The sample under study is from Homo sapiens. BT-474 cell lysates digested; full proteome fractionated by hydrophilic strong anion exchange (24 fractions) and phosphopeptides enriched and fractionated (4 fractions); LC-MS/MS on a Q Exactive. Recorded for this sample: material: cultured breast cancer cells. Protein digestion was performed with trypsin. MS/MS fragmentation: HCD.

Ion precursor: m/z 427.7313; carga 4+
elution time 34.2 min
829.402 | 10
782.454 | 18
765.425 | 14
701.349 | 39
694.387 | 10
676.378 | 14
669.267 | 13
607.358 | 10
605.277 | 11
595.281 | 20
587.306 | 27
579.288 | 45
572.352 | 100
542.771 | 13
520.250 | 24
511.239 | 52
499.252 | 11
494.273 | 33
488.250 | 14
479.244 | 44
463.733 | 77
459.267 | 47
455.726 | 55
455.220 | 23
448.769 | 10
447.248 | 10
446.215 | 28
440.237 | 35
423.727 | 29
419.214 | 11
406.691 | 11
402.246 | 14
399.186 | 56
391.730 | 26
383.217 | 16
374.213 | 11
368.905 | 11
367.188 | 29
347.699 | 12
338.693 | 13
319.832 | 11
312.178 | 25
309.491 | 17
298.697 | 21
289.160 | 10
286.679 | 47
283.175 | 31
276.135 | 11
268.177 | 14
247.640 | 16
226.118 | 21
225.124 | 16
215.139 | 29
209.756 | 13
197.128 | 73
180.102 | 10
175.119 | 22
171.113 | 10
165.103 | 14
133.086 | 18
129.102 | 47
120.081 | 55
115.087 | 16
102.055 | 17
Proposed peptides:
1. KRPEISAPQNFQHR (prob. 0.99)
Modified residues: none
Calculated mass: 1706.8965 Da
Intensity explained: 34%
Source protein: Serine/threonine-protein kinase PAK 6 (PAK6, Q9NQU5)
Species: Homo sapiens
Neutral mass: 1706.896 Da
Peaks accounted for: immonium E = 102.06, immonium F = 120.08, y1+ = 175.12, b4-NH3++ = 247.64, b2-NH3+ = 268.18, y7+++ = 309.49, y2+ = 312.18, b6-NH3++ = 347.70, b7-NH3++ = 383.22, b7++ = 391.73, y6-NH3++ = 406.69, y3+ = 440.24, y7-NH3++ = 455.22, y7++ = 463.73, b4-NH3+ = 494.27, y8++ = 499.25, y9++ = 542.77, y4+ = 587.31, b5-NH3+ = 607.36, b6-NH3+ = 694.39, y5+ = 701.35, b7-NH3+ = 765.43, b7+ = 782.45, y6+ = 829.40